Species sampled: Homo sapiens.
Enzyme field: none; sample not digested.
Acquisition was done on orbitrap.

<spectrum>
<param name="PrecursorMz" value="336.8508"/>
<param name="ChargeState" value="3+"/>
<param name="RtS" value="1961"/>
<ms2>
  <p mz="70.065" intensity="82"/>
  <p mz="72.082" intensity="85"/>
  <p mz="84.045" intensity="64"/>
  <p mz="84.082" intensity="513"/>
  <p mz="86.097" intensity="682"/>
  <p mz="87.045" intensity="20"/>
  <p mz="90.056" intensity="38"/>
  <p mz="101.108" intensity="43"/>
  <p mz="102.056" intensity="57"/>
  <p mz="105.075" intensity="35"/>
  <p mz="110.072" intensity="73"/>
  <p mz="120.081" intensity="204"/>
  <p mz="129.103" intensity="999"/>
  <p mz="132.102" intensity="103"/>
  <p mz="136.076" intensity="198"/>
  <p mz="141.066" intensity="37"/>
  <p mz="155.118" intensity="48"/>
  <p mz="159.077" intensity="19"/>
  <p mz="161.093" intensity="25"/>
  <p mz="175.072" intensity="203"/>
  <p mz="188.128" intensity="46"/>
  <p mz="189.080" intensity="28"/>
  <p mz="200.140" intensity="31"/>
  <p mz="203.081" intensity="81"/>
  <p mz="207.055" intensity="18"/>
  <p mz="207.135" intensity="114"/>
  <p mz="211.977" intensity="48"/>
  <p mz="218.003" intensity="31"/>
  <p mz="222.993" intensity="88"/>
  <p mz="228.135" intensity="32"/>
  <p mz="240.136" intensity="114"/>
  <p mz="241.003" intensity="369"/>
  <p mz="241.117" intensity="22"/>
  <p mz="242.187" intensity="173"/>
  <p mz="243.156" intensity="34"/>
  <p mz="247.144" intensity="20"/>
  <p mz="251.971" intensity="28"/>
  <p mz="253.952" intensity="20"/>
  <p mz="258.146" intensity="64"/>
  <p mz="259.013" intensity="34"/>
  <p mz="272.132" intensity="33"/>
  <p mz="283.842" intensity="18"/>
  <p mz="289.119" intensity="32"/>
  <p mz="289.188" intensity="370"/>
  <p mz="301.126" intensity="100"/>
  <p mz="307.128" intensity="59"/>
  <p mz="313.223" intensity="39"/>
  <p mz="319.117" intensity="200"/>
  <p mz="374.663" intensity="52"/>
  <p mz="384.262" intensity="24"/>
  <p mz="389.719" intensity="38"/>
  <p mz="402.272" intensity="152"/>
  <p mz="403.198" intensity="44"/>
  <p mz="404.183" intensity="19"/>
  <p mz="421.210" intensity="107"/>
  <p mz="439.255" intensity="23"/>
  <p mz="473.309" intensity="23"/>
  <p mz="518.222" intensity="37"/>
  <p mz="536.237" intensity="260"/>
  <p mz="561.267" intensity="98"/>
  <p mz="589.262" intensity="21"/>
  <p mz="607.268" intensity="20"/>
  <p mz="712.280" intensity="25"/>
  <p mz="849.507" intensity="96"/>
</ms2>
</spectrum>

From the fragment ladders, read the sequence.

With m/z 336.8508 and charge 3+, the precursor has a neutral mass of 1007.531 Da.

We read the y series from the C-terminus, starting from water plus a proton (19.018):
y1 90.056: +71.038 = A
y2 161.093: +71.037 = A
y3 289.188: +128.095 = K
y4 402.272: +113.084 = L/I
y5 473.309: +71.037 = A
From: last y ion; to: whole peptide (MH+); difference: 535.23 = a gap of unknown composition

For the b series, read from the N-terminus and start from a proton (1.007):
b2 258.146: +257.139 = a gap, perhaps E + K, or R + T
b3 421.210: +163.064 = Y
b4 536.237: +115.027 = D
b5 607.268: +71.031 = A

Combined: [257.139]YDALKAA. These steps give only the mass of each gap. Mass does not tell L from I, so L stands for either.

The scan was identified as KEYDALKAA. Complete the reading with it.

257.139: KE, 257.138 by calculation
Peptide mass: 1007.529 Da (calculated).

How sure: 99%
Annotation: y1+ 90.056, y2+ 161.093, y3+ 289.188, y4+ 402.272, y5+ 473.309, b2+ 258.146, b3+ 421.210, b4+ 536.237, b5+ 607.268, y4-H2O+ 384.262, b2-H2O+ 240.136, b2-NH3+ 241.117, b3-H2O+ 403.198, b3-NH3+ 404.183, b4-H2O+ 518.222, b5-H2O+ 589.262, a1+ 101.108, int ALK 313.223, immonium E-H2O 84.045, immonium K-NH3 84.082, immonium L/I 86.097, immonium E 102.056, immonium Y 136.076